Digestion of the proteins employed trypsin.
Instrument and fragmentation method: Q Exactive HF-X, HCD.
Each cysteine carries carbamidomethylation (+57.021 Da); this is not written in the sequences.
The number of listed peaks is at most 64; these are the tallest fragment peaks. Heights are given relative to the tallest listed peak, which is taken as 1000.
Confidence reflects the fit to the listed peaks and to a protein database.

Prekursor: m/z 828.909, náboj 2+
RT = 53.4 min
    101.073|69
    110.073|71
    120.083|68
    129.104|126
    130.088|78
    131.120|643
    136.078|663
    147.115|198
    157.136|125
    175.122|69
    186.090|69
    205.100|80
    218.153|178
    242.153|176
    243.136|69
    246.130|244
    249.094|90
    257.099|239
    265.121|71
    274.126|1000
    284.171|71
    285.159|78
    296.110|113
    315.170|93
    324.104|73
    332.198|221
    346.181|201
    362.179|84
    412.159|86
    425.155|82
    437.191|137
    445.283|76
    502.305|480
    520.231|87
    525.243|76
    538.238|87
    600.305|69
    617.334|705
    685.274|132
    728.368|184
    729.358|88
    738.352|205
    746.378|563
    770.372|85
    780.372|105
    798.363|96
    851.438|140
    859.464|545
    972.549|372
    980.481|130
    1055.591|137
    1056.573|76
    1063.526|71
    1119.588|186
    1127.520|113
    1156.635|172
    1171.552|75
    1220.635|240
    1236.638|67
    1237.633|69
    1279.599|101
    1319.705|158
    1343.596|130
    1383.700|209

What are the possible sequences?
1) LCYTM[Oxidation]LLEN[Deamidated]GLNAK: 99%

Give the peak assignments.
129.104	y1-H2O
130.088	y1-NH3
136.078	Imm-Y
147.115	y1
186.090	int. NA
218.153	y2
243.136	int. LE
246.130	a2
249.094	int. TM[Oxidation]
265.121	int. YT
274.126	b2
285.159	int. GLN
296.110	int. CY-CO
315.170	y3-NH3
324.104	int. CY
332.198	y3
362.179	int. TM[Oxidation]L
412.159	int. YTM[Oxidation]
425.155	int. CYT
437.191	b3
445.283	y4
502.305	y5
520.231	b4-H2O
525.243	int. YTM[Oxidation]L
538.238	b4
600.305	y6-NH3
617.334	y6
685.274	b5
728.368	y7-H2O
729.358	y7-NH3
746.378	y7
770.372	a6
798.363	b6
859.464	y8
972.549	y9
1055.591	y10-CH4SO
1119.588	y10
1156.635	y11-CH4SO
1220.635	y11
1319.705	y12-CH4SO
1383.700	y12